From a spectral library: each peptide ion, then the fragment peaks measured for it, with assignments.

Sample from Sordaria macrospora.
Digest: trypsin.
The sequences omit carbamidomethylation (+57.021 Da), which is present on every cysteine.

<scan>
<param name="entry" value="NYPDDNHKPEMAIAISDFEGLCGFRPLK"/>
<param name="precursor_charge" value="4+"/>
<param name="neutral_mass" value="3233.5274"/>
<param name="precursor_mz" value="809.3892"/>
<peak_list>
  <ion Mz="233.092" h="187"/>
  <ion Mz="250.119" h="999" label="a2"/>
  <ion Mz="278.114" h="108" label="b2"/>
  <ion Mz="357.250" h="91" label="y3"/>
  <ion Mz="512.263" h="56"/>
  <ion Mz="513.351" h="69" label="y4"/>
  <ion Mz="551.218" h="52"/>
  <ion Mz="579.217" h="122" label="PDDNH internal"/>
  <ion Mz="613.304" h="54" label="PEMAIA internal"/>
  <ion Mz="707.311" h="206" label="PDDNHK internal"/>
  <ion Mz="717.451" h="161" label="y6"/>
  <ion Mz="740.613" h="63"/>
  <ion Mz="877.473" h="420" label="y7"/>
  <ion Mz="981.143" h="53"/>
  <ion Mz="984.443" h="48"/>
  <ion Mz="990.553" h="106" label="y8"/>
  <ion Mz="1047.582" h="424" label="y9"/>
  <ion Mz="1119.575" h="64"/>
  <ion Mz="1126.089" h="49"/>
  <ion Mz="1135.481" h="231"/>
  <ion Mz="1176.618" h="162" label="y10"/>
  <ion Mz="1206.520" h="93"/>
  <ion Mz="1220.574" h="50"/>
  <ion Mz="1248.577" h="250"/>
  <ion Mz="1263.628" h="71"/>
  <ion Mz="1291.612" h="58"/>
  <ion Mz="1319.616" h="274"/>
  <ion Mz="1323.690" h="206" label="y11"/>
  <ion Mz="1438.711" h="188" label="y12"/>
  <ion Mz="1525.743" h="575" label="y13"/>
  <ion Mz="1617.749" h="48"/>
  <ion Mz="1634.749" h="124"/>
  <ion Mz="1638.829" h="230" label="y14"/>
  <ion Mz="1709.856" h="368" label="y15"/>
  <ion Mz="1822.945" h="78" label="y16"/>
  <ion Mz="1911.862" h="59" label="b17"/>
  <ion Mz="1967.861" h="46"/>
  <ion Mz="2025.002" h="59" label="y18"/>
  <ion Mz="2252.131" h="339"/>
  <ion Mz="2958.409" h="652"/>
</peak_list>
</scan>
Reliability: confident, 99%

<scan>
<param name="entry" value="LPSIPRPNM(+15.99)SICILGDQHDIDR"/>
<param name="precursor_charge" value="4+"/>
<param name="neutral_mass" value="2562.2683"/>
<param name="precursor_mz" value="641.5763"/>
<peak_list>
  <ion Mz="183.149" h="170" label="a2"/>
  <ion Mz="185.092" h="226" label="PS internal"/>
  <ion Mz="196.695" h="84"/>
  <ion Mz="211.144" h="145" label="b2"/>
  <ion Mz="246.128" h="124" label="IC-CO internal"/>
  <ion Mz="254.162" h="58" label="PR internal"/>
  <ion Mz="274.123" h="72" label="IC internal"/>
  <ion Mz="280.166" h="197" label="b3-H2O"/>
  <ion Mz="290.145" h="33" label="y2"/>
  <ion Mz="298.176" h="144" label="b3"/>
  <ion Mz="383.187" h="65" label="y6-H2O^2"/>
  <ion Mz="403.232" h="187" label="y3"/>
  <ion Mz="441.219" h="46"/>
  <ion Mz="518.260" h="176" label="y4"/>
  <ion Mz="613.553" h="84"/>
  <ion Mz="655.317" h="312" label="y5"/>
  <ion Mz="697.350" h="69"/>
  <ion Mz="756.369" h="57"/>
  <ion Mz="764.048" h="73"/>
  <ion Mz="766.353" h="214" label="y6-NH3"/>
  <ion Mz="783.374" h="154" label="y6"/>
  <ion Mz="785.380" h="147"/>
  <ion Mz="812.407" h="87"/>
  <ion Mz="881.442" h="103"/>
  <ion Mz="898.406" h="134" label="y7"/>
  <ion Mz="955.427" h="999" label="y8"/>
  <ion Mz="972.447" h="101"/>
  <ion Mz="1012.520" h="57"/>
  <ion Mz="1045.524" h="50"/>
  <ion Mz="1068.508" h="740" label="y9"/>
  <ion Mz="1081.578" h="81" label="a10"/>
  <ion Mz="1085.505" h="33"/>
  <ion Mz="1108.571" h="32"/>
  <ion Mz="1109.574" h="38" label="b10"/>
  <ion Mz="1172.548" h="30"/>
  <ion Mz="1178.602" h="48"/>
  <ion Mz="1181.577" h="147" label="y10"/>
  <ion Mz="1269.607" h="71"/>
  <ion Mz="1341.612" h="213" label="y11"/>
  <ion Mz="2153.021" h="415" label="y18"/>
</peak_list>
</scan>
Reliability: confident, 99%

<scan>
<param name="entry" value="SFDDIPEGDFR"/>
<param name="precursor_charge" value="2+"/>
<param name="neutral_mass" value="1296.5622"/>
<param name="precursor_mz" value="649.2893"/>
<peak_list>
  <ion Mz="120.081" h="58" label="imm(F)"/>
  <ion Mz="162.091" h="15"/>
  <ion Mz="175.118" h="29" label="y1"/>
  <ion Mz="201.123" h="24"/>
  <ion Mz="207.112" h="477" label="a2"/>
  <ion Mz="231.061" h="29" label="DD internal"/>
  <ion Mz="235.108" h="242" label="b2"/>
  <ion Mz="263.103" h="28" label="FD internal"/>
  <ion Mz="275.175" h="30"/>
  <ion Mz="303.171" h="31"/>
  <ion Mz="316.150" h="28"/>
  <ion Mz="322.187" h="380" label="y2"/>
  <ion Mz="350.134" h="116" label="b3"/>
  <ion Mz="360.669" h="26" label="y6^2"/>
  <ion Mz="378.129" h="44" label="FDD internal"/>
  <ion Mz="399.150" h="33" label="PEGD internal"/>
  <ion Mz="413.164" h="29"/>
  <ion Mz="418.197" h="19"/>
  <ion Mz="447.150" h="45" label="b4-H2O"/>
  <ion Mz="465.162" h="251" label="b4"/>
  <ion Mz="494.235" h="65" label="y4"/>
  <ion Mz="532.239" h="33" label="y9^2"/>
  <ion Mz="533.225" h="24"/>
  <ion Mz="550.251" h="81" label="a5"/>
  <ion Mz="560.237" h="16" label="b5-H2O"/>
  <ion Mz="578.250" h="23" label="b5"/>
  <ion Mz="623.276" h="37" label="y5"/>
  <ion Mz="702.319" h="35" label="y6-H2O"/>
  <ion Mz="703.301" h="40" label="y6-NH3"/>
  <ion Mz="720.329" h="999" label="y6"/>
  <ion Mz="833.415" h="129" label="y7"/>
  <ion Mz="948.440" h="84" label="y8"/>
  <ion Mz="1063.466" h="163" label="y9"/>
</peak_list>
</scan>
Reliability: confident, 99%

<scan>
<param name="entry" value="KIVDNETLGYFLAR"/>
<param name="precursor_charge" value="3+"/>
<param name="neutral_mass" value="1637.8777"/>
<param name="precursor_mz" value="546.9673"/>
<peak_list>
  <ion Mz="120.081" h="157" label="imm(F)"/>
  <ion Mz="129.102" h="114"/>
  <ion Mz="136.076" h="293" label="imm(Y)"/>
  <ion Mz="175.119" h="138" label="y1"/>
  <ion Mz="187.144" h="36"/>
  <ion Mz="193.097" h="99" label="GY-CO internal"/>
  <ion Mz="196.792" h="28"/>
  <ion Mz="221.092" h="30" label="GY internal"/>
  <ion Mz="229.130" h="33" label="y2-NH3"/>
  <ion Mz="230.078" h="21" label="DN internal"/>
  <ion Mz="233.165" h="28"/>
  <ion Mz="246.155" h="91" label="y2"/>
  <ion Mz="283.145" h="33" label="YF-CO internal"/>
  <ion Mz="311.138" h="19" label="YF internal"/>
  <ion Mz="315.177" h="20"/>
  <ion Mz="341.253" h="51" label="b3"/>
  <ion Mz="342.212" h="37" label="y3-NH3"/>
  <ion Mz="359.240" h="201" label="y3"/>
  <ion Mz="367.095" h="34"/>
  <ion Mz="368.161" h="66" label="GYF internal"/>
  <ion Mz="383.193" h="27"/>
  <ion Mz="391.705" h="26" label="b7-H2O^2"/>
  <ion Mz="456.281" h="43" label="b4"/>
  <ion Mz="458.186" h="30" label="VDNE internal"/>
  <ion Mz="506.308" h="424" label="y4"/>
  <ion Mz="513.315" h="44"/>
  <ion Mz="553.299" h="80" label="b5-NH3"/>
  <ion Mz="570.323" h="27" label="b5"/>
  <ion Mz="669.372" h="242" label="y5"/>
  <ion Mz="682.340" h="24" label="b6-NH3"/>
  <ion Mz="699.368" h="162" label="b6"/>
  <ion Mz="726.393" h="999" label="y6"/>
  <ion Mz="765.374" h="25"/>
  <ion Mz="772.411" h="26"/>
  <ion Mz="782.406" h="179" label="b7-H2O"/>
  <ion Mz="783.399" h="52"/>
  <ion Mz="800.413" h="172" label="b7"/>
  <ion Mz="839.477" h="300" label="y7"/>
  <ion Mz="940.527" h="69" label="y8"/>
  <ion Mz="970.521" h="73" label="b9"/>
</peak_list>
</scan>
Reliability: confident, 99%

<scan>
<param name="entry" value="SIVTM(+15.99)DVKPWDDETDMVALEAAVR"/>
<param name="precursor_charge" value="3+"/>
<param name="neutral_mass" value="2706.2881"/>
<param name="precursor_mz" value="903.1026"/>
<peak_list>
  <ion Mz="201.124" h="474" label="b2"/>
  <ion Mz="274.187" h="53" label="y2"/>
  <ion Mz="300.193" h="92" label="b3"/>
  <ion Mz="345.225" h="72" label="y3"/>
  <ion Mz="348.122" h="86" label="TDM internal"/>
  <ion Mz="364.116" h="58" label="TM(+15.99)D internal"/>
  <ion Mz="383.230" h="52" label="b4-H2O"/>
  <ion Mz="401.240" h="69" label="b4"/>
  <ion Mz="416.262" h="228" label="y4"/>
  <ion Mz="447.189" h="79" label="TDMV internal"/>
  <ion Mz="463.187" h="80" label="VTM(+15.99)D internal"/>
  <ion Mz="545.306" h="290" label="y5"/>
  <ion Mz="574.320" h="114"/>
  <ion Mz="645.366" h="130"/>
  <ion Mz="658.389" h="403" label="y6"/>
  <ion Mz="729.427" h="999" label="y7"/>
  <ion Mz="805.388" h="368"/>
  <ion Mz="828.496" h="370" label="y8"/>
  <ion Mz="859.306" h="110"/>
  <ion Mz="918.471" h="446"/>
  <ion Mz="959.539" h="94" label="y9"/>
  <ion Mz="987.400" h="80"/>
  <ion Mz="1031.560" h="156"/>
  <ion Mz="1074.562" h="87" label="y10"/>
  <ion Mz="1173.566" h="57"/>
  <ion Mz="1205.560" h="97"/>
  <ion Mz="1255.113" h="65"/>
  <ion Mz="1256.451" h="71"/>
  <ion Mz="1274.469" h="69"/>
  <ion Mz="1333.545" h="52"/>
  <ion Mz="1460.558" h="78"/>
  <ion Mz="1549.652" h="61"/>
  <ion Mz="1749.769" h="62"/>
  <ion Mz="1769.827" h="74"/>
  <ion Mz="1770.841" h="118"/>
  <ion Mz="1818.848" h="60"/>
  <ion Mz="1819.831" h="76"/>
  <ion Mz="1833.838" h="77"/>
  <ion Mz="1945.903" h="64"/>
  <ion Mz="1962.910" h="88"/>
</peak_list>
</scan>
Reliability: fairly confident, 95%

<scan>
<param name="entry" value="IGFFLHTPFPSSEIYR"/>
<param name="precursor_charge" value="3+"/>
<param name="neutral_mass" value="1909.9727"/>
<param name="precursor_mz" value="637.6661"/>
<peak_list>
  <ion Mz="171.113" h="90" label="b2"/>
  <ion Mz="175.119" h="118" label="y1"/>
  <ion Mz="181.049" h="32"/>
  <ion Mz="183.149" h="76"/>
  <ion Mz="185.093" h="30" label="PS internal"/>
  <ion Mz="188.104" h="45"/>
  <ion Mz="210.024" h="29"/>
  <ion Mz="211.143" h="44"/>
  <ion Mz="217.134" h="36"/>
  <ion Mz="239.114" h="84" label="HT internal"/>
  <ion Mz="340.185" h="48"/>
  <ion Mz="451.266" h="90" label="y3"/>
  <ion Mz="580.311" h="31" label="y4"/>
  <ion Mz="602.305" h="49"/>
  <ion Mz="646.330" h="31"/>
  <ion Mz="667.338" h="235" label="y5"/>
  <ion Mz="703.354" h="165"/>
  <ion Mz="715.385" h="44" label="b6"/>
  <ion Mz="720.345" h="198"/>
  <ion Mz="754.368" h="511" label="y6"/>
  <ion Mz="816.419" h="40"/>
  <ion Mz="817.448" h="38"/>
  <ion Mz="833.402" h="50" label="y7-H2O"/>
  <ion Mz="834.393" h="33" label="y7-NH3"/>
  <ion Mz="849.394" h="55"/>
  <ion Mz="851.422" h="999" label="y7"/>
  <ion Mz="862.433" h="40" label="y14-NH3^2"/>
  <ion Mz="890.951" h="78" label="y15-NH3^2"/>
  <ion Mz="919.473" h="37"/>
  <ion Mz="962.488" h="30"/>
  <ion Mz="998.494" h="47" label="y8"/>
  <ion Mz="1043.554" h="33"/>
  <ion Mz="1059.524" h="198"/>
  <ion Mz="1060.542" h="112" label="b9"/>
  <ion Mz="1061.571" h="43"/>
  <ion Mz="1078.531" h="42" label="y9-NH3"/>
  <ion Mz="1095.552" h="552" label="y9"/>
  <ion Mz="1196.580" h="146" label="y10"/>
  <ion Mz="1315.651" h="119" label="y11-H2O"/>
  <ion Mz="1334.654" h="57"/>
</peak_list>
</scan>
Reliability: confident, 99%